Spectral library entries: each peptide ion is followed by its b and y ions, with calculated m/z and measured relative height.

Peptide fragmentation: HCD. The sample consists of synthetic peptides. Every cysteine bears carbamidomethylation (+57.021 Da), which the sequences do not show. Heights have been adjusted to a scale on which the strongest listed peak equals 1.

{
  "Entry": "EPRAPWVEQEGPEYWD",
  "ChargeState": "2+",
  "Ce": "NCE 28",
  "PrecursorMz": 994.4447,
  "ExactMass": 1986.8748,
  "peak_list": [[227.10,0.35,"b2"],[320.12,0.61,"y2"],[454.24,0.32,"b4"],[483.19,0.49,"y3"],[709.28,0.44,"y5"],[737.37,0.37,"b6"],[753.35,0.29,"b13²⁺"],[766.30,0.70,"y6"],[834.89,0.65,"b14²⁺"],[836.44,1.00,"b7"],[965.48,0.52,"b8"],[1093.54,0.86,"b9"],[1222.59,0.76,"b10"],[1279.61,0.52,"b11"],[1505.70,0.41,"b13"],[1668.77,0.43,"b14"]]
}

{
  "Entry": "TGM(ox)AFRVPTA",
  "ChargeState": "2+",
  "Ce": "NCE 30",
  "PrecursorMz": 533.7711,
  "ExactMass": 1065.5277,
  "peak_list": [[159.08,0.22,"b2"],[191.10,0.09,"y2"],[288.16,0.79,"y3"],[306.11,0.33,"b3"],[340.66,0.09,"b6²⁺"],[377.15,0.13,"b4"],[387.22,0.17,"y4"],[390.20,0.16,"b7²⁺"],[438.72,0.17,"b8²⁺"],[454.74,0.15,"y8²⁺"],[483.25,0.04,"y9²⁺"],[489.25,0.11,"b9²⁺"],[524.22,0.05,"b5"],[543.32,0.25,"y5"],[680.32,0.23,"b6"],[690.39,0.65,"y6"],[761.43,1.00,"y7"],[779.39,0.75,"b7"],[876.44,0.03,"b8"],[908.47,0.19,"y8"],[965.49,0.08,"y9"]]
}

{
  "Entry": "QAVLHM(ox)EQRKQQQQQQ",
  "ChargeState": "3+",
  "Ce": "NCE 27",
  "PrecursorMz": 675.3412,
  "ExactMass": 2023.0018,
  "peak_list": [[147.08,1.00,"y1"],[200.10,0.49,"b2"],[275.14,0.35,"y2"],[299.17,0.56,"b3"],[403.19,0.12,"y3"],[412.26,0.10,"b4"],[531.25,0.06,"y4"],[536.29,0.02,"y8²⁺"],[549.31,0.06,"b5"],[600.32,0.28,"y9²⁺"],[619.33,0.04,"b10²⁺"],[659.31,0.04,"y5"],[664.84,0.08,"y10²⁺"],[683.36,0.10,"b11²⁺"],[738.35,0.36,"y11²⁺"],[747.39,0.14,"b12²⁺"],[787.37,0.04,"y6"],[806.88,0.88,"y12²⁺"],[811.41,0.17,"b13²⁺"],[825.39,0.06,"b7"],[863.43,0.89,"y13²⁺"],[875.44,0.35,"b14²⁺"],[912.96,0.87,"y14²⁺"],[939.47,0.40,"b15²⁺"],[948.48,0.25,"y15²⁺"]]
}

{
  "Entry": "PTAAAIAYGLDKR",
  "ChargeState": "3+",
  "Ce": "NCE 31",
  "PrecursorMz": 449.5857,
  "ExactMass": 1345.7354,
  "peak_list": [[152.11,0.04,"y2²⁺"],[175.12,0.23,"y1"],[199.11,0.19,"b2"],[266.17,0.05,"y4²⁺"],[270.14,0.14,"b3"],[294.68,0.20,"y5²⁺"],[303.21,0.98,"y2"],[341.18,0.24,"b4"],[376.21,0.33,"y6²⁺"],[411.73,0.18,"y7²⁺"],[412.22,0.79,"b5"],[418.24,0.19,"y3"],[468.27,0.11,"y8²⁺"],[503.79,0.12,"y9²⁺"],[525.30,0.33,"b6"],[531.32,0.12,"y4"],[539.31,0.13,"y10²⁺"],[574.82,0.15,"y11²⁺"],[588.35,1.00,"y5"],[596.34,0.16,"b7"],[625.35,0.14,"y12²⁺"],[751.41,0.65,"y6"],[822.45,0.60,"y7"],[935.53,0.13,"y8"],[1006.57,0.06,"y9"],[1077.61,0.04,"y10"]]
}

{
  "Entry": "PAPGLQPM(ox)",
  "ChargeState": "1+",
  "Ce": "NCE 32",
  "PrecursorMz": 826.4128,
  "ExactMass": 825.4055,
  "peak_list": [[166.05,0.25,"y1"],[169.10,0.13,"b2"],[263.11,1.00,"y2"],[266.15,0.03,"b3"],[323.17,0.16,"b4"],[391.16,0.09,"y3"],[436.26,0.31,"b5"],[564.31,0.74,"b6"],[658.32,0.92,"y6"],[661.37,0.04,"b7"],[729.36,0.07,"y7"]]
}

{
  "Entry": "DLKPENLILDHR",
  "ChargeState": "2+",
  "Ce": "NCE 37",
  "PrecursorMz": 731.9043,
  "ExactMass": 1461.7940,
  "peak_list": [[175.12,0.16,"y1"],[229.12,0.02,"b2"],[312.18,1.00,"y2"],[427.20,0.02,"y3"],[540.29,0.07,"y4"],[553.80,0.07,"y9²⁺"],[617.85,0.03,"y10²⁺"],[653.37,0.09,"y5"],[766.46,0.05,"y6"],[880.50,0.09,"y7"],[923.52,0.03,"b8"],[1009.54,0.07,"y8"],[1106.60,0.78,"y9"],[1234.69,0.01,"y10"]]
}

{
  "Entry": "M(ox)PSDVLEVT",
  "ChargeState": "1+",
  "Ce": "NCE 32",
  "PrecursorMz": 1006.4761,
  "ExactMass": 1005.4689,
  "peak_list": [[120.07,0.02,"y1"],[219.13,0.04,"y2"],[245.10,0.45,"b2"],[332.13,0.13,"b3"],[447.15,0.88,"b4"],[461.26,0.01,"y4"],[546.22,1.00,"b5"],[659.31,0.37,"b6"],[788.35,0.37,"b7"],[859.44,0.03,"y8"],[887.42,0.07,"b8"]]
}

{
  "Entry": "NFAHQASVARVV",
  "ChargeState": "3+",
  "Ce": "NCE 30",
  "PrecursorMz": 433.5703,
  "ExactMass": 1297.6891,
  "peak_list": [[118.09,0.09,"y1"],[217.15,0.02,"y2"],[262.12,0.04,"b2"],[272.18,0.04,"y5²⁺"],[373.26,0.11,"y3"],[444.29,1.00,"y4"],[470.21,0.04,"b4"],[483.78,0.31,"y9²⁺"],[519.30,0.29,"y10²⁺"],[541.78,0.02,"b10²⁺"],[543.36,0.49,"y5"],[592.83,0.16,"y11²⁺"],[598.27,0.07,"b5"],[630.39,0.41,"y6"],[669.31,0.10,"b6"],[701.43,0.26,"y7"],[756.34,0.11,"b7"],[829.49,0.33,"y8"]]
}

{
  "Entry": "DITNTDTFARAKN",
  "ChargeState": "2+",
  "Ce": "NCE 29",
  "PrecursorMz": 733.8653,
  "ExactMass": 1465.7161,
  "peak_list": [[133.06,0.12,"y1"],[229.12,0.75,"b2"],[330.17,0.34,"b3"],[545.26,0.36,"b5"],[559.33,0.24,"y5"],[569.29,0.31,"y10²⁺"],[619.81,1.00,"y11²⁺"],[676.35,0.19,"y12²⁺"],[706.40,0.25,"y6"],[807.45,0.53,"y7"],[922.47,0.58,"y8"],[1023.52,0.71,"y9"],[1137.56,0.46,"y10"],[1238.61,0.54,"y11"]]
}

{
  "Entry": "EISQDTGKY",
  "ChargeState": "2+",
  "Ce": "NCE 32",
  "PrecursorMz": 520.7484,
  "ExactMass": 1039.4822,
  "peak_list": [[182.08,0.31,"y1"],[243.13,0.10,"b2"],[310.18,0.14,"y2"],[367.20,0.21,"y3"],[468.25,0.25,"y4"],[583.27,0.45,"y5"],[711.33,0.09,"y6"],[798.36,1.00,"y7"]]
}

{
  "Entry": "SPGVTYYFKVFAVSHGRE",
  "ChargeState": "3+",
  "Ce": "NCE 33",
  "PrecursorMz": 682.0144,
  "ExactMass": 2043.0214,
  "peak_list": [[148.06,0.97,"y1"],[185.09,0.26,"b2"],[242.11,0.46,"b3"],[341.18,0.14,"b4"],[361.18,0.11,"y3"],[442.23,0.11,"b5"],[451.73,0.12,"y8²⁺"],[498.24,0.22,"y4"],[565.31,0.18,"y10²⁺"],[585.27,0.43,"y5"],[638.84,0.12,"y11²⁺"],[684.34,0.26,"y6"],[720.38,0.15,"y12²⁺"],[755.38,0.45,"y7"],[768.36,0.08,"b7"],[801.91,0.20,"y13²⁺"],[852.43,0.66,"y14²⁺"],[901.96,0.14,"y15²⁺"],[902.45,1.00,"y8"],[930.48,0.37,"y16²⁺"],[1001.52,0.40,"y9"],[1129.61,0.18,"y10"],[1276.68,0.12,"y11"]]
}